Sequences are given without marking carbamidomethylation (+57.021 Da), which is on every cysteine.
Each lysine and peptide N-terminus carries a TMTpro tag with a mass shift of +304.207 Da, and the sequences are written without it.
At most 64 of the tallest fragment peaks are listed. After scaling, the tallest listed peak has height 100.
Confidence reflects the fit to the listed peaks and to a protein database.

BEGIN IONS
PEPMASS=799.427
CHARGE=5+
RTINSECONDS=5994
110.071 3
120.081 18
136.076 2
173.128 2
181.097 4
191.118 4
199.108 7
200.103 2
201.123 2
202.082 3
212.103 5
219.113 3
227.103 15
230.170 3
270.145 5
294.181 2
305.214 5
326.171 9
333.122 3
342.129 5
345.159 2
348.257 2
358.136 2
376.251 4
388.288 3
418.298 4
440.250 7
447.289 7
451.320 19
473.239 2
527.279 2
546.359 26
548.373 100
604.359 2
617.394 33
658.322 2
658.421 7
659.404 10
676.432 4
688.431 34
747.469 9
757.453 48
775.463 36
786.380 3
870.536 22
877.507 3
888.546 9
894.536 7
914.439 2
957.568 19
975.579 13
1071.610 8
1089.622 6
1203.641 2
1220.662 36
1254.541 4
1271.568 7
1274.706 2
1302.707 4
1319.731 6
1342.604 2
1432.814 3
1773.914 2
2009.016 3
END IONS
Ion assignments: 451.320 [y1], 548.373 [y2], 676.432 [y3], 747.469 [y4], 894.536 [y5], 1773.914 [y30++], 376.251 [b1], 447.289 [b2], 546.359 [b3], 617.394 [b4], 688.431 [b5], 775.463 [b6], 888.546 [b7], 975.579 [b8], 1089.622 [b9], 1220.662 [b10], 1319.731 [b11], 1432.814 [b12], 658.421 [y3-H2O], 659.404 [y3-NH3], 877.507 [y5-NH3], 757.453 [b6-H2O], 870.536 [b7-H2O], 957.568 [b8-H2O], 1071.610 [b9-H2O], 1203.641 [b10-NH3], 1302.707 [b11-NH3], 348.257 [a1], 173.128 [int SL-CO], 181.097 [int PT-H2O], 191.118 [int FA-CO], 199.108 [int PT], 200.103 [int AQ], 201.123 [int SL], 202.082 [int SN], 219.113 [int FA], 227.103 [int PE], 270.145 [int APT], 326.171 [int PEV], 333.122 [int SNM], 342.129 [int DPE], 345.159 [int NMV], 358.136 [int NQD], 440.250 [int PTLQ], 473.239 [int PEVF], 527.279 [int PTLQS], 658.322 [int PTLQSM], 120.081 [F immonium], 305.214 [cleaved tag]
Interpretation: AAVAASLSNMVLAPTLQSMQQNQDPEVFAQPK (confidence 99%)
PTMs: only the fixed ones; Molecular formula: C162[13C]14H288N42[15N]4O54S2; Bonds covered: 17 of 31; Source protein: 5'-(N(7)-methylguanosine 5'-triphospho)-[mRNA] hydrolase (Dcp1a, D4AE80); Position in protein: 465-496; Measured neutral mass: 3992.099 Da; Order not shown by the fragments: A13-V27

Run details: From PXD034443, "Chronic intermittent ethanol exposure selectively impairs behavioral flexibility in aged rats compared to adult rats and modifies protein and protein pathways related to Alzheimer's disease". organism=Rattus norvegicus. Experimental condition: material: hippocampus; time: young adult (8 weeks old at start); tmt mix: ethanol gavage and water gavage rats; fraction: 18. For digestion, trypsin was used. Measured on Q Exactive HF.